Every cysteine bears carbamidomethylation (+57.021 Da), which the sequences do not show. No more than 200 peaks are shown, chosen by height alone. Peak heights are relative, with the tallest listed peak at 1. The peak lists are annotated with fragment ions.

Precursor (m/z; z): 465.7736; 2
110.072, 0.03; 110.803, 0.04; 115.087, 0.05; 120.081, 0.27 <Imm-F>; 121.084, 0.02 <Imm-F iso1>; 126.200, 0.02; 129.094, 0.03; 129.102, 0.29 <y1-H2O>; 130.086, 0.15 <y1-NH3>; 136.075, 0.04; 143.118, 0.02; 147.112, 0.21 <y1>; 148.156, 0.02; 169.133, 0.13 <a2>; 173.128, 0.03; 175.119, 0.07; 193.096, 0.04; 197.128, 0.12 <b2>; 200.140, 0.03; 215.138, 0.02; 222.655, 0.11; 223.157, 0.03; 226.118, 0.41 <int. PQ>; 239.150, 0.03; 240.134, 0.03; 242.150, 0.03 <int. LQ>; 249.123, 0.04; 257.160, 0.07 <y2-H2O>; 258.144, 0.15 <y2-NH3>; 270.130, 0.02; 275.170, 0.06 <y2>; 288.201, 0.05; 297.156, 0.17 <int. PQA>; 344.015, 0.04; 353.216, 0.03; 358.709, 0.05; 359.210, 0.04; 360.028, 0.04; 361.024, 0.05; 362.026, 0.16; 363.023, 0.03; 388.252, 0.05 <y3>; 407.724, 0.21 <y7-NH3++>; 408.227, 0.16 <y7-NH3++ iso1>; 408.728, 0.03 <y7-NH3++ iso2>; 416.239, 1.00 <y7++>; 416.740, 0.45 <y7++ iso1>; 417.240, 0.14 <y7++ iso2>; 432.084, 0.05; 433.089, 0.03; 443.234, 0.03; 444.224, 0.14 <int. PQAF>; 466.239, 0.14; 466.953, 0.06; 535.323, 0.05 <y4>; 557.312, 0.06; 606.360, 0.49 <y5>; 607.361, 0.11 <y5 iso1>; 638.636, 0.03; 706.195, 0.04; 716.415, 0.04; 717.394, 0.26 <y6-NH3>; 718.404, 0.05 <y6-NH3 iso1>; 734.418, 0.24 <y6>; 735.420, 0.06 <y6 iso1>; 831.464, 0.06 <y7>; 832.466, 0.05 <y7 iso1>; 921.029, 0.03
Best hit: VPQAFLQK (confidence 0.99)
PTMs: none
Theoretical neutral mass: 929.5335 Da
Bond coverage: 7 of 7

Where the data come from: In terms of species, the sample is from Homo sapiens. Protease for the digest: trypsin. Which fragmentation method? HCD.